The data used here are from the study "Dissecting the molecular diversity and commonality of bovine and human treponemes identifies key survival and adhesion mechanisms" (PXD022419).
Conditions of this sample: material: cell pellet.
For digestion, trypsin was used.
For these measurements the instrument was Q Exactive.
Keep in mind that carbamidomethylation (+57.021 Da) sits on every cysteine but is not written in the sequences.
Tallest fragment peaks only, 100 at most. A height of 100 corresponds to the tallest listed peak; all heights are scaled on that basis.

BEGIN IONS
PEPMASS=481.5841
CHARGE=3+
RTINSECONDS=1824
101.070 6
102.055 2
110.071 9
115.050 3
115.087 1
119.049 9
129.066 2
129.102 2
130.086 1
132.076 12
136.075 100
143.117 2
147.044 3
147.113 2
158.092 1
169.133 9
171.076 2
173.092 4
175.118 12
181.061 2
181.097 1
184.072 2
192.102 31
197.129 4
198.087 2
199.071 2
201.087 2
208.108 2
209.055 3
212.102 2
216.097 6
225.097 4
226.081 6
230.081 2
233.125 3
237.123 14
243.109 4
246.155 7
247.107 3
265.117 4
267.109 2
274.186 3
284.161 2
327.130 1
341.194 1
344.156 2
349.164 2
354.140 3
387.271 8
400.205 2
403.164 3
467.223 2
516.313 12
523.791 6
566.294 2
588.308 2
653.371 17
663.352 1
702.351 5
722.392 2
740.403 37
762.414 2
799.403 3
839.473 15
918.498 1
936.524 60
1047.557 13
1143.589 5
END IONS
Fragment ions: 175.118 [y1]; 274.186 [y2]; 387.271 [y3]; 516.313 [y4]; 653.371 [y5]; 740.403 [y6]; 839.473 [y7]; 936.524 [y8]; 265.117 [b2]; 158.092 [y1-NH3]; 722.392 [y6-H2O]; 1047.557 [y9-NH3]; 523.791 [y9-H2O(2+)]; 247.107 [b2-H2O]; 237.123 [a2]; 169.133 [PV-CO internal]; 197.129 [PV internal]; 198.087 [TN-H2O internal]; 216.097 [TN internal]; 225.097 [SH internal]; 243.109 [NQ internal]; 267.109 [HE internal]; 284.161 [PVS internal]; 344.156 [TNQ internal]; 354.140 [SHE internal]; 467.223 [SHEL internal]; 101.070 [imm(Q)]; 102.055 [imm(E)]; 110.071 [imm(H)]; 136.075 [imm(Y)]
ID: YTNQPVSHELVR
Match probability: 99%
PTMs: none | Chemical formula: C63H99N19O20 | Calculated monoisotopic mass: 1441.7314 Da | Precursor error: -0.6 ppm | Share of listed intensity explained: 73% | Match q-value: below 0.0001 | Precursor neutral mass: 1441.730 Da | Residues whose order the peaks leave open: Y1-T2, N3-Q4